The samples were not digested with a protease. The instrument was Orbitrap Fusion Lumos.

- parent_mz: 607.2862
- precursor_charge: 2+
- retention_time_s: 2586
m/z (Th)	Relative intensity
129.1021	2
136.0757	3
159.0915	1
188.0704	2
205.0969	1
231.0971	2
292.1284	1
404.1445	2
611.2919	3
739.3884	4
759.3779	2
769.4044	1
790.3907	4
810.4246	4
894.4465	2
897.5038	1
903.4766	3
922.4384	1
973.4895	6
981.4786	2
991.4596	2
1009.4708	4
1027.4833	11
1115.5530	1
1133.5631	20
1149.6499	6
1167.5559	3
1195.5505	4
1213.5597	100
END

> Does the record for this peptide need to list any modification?
Yes, it carries cyclisation to pyroglutamate on the N-terminus.

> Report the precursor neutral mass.
Subtract 1.00728 from the m/z and multiply the result by 2: 1212.558 Da.

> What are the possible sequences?
(pyro)-QEYAKRYSW 99%

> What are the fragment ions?
205.10,y1
292.13,y2
611.29,y4
739.39,y5
810.42,y6
973.49,y7
404.14,b3
759.38,b6
922.44,b7
1009.47,b8
991.46,b8-H2O
894.45,a7
981.48,a8
1213.56,precursor
136.08,imm. Y
159.09,imm. W